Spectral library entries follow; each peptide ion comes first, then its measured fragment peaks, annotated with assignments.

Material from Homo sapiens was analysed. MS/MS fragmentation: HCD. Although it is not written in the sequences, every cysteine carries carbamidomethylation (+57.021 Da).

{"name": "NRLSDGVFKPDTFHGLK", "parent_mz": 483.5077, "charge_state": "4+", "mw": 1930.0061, "peaks": [[104.053, 6], [110.071, 29, "immonium H"], [120.081, 62, "immonium F"], [128.107, 14], [129.102, 100, "y1-18"], [130.086, 11, "y1-17"], [147.113, 22, "y1"], [165.102, 5], [213.087, 6, "internal PD"], [227.643, 14, "y4^2"], [236.138, 5, "b4^2"], [254.125, 8, "b2-17"], [260.197, 5, "y2"], [271.152, 12, "b2"], [276.171, 24, "internal FK"], [308.170, 6, "internal HGL"], [317.218, 17, "y3"], [331.704, 6], [351.702, 6, "y6^2"], [384.235, 10, "b3"], [397.217, 7, "y10^3"], [447.737, 7], [449.239, 6], [449.582, 6], [454.278, 22, "y4"], [457.741, 52, "y8^2"], [461.506, 9], [461.754, 16], [471.268, 8, "b4"], [474.742, 5], [479.006, 9, "parent-18^4"], [479.256, 12, "parent-17^4"], [497.268, 5], [521.788, 18, "y9^2"], [557.945, 11, "b15^3"], [565.342, 8], [586.300, 25, "b5"], [591.295, 10], [595.325, 10, "y10^2"], [601.650, 6], [615.318, 12, "b11^2"], [636.880, 5], [643.316, 63, "b6"], [651.849, 9], [655.290, 5], [656.840, 5, "b12-18^2"], [673.374, 5, "y12^2"], [697.398, 7], [702.396, 6, "y6"], [710.340, 8], [714.392, 11, "a7"], [725.372, 5], [730.880, 9, "y13^2"], [739.378, 6, "b13^2"], [742.386, 31, "b7"], [768.376, 6], [811.394, 5], [817.425, 11, "y7"], [861.465, 7, "a8"], [889.458, 13, "b8"], [896.466, 5, "y8-18"], [906.484, 5], [914.476, 55, "y8"], [1017.556, 5, "b9"]]}
Match confidence: secure, 99%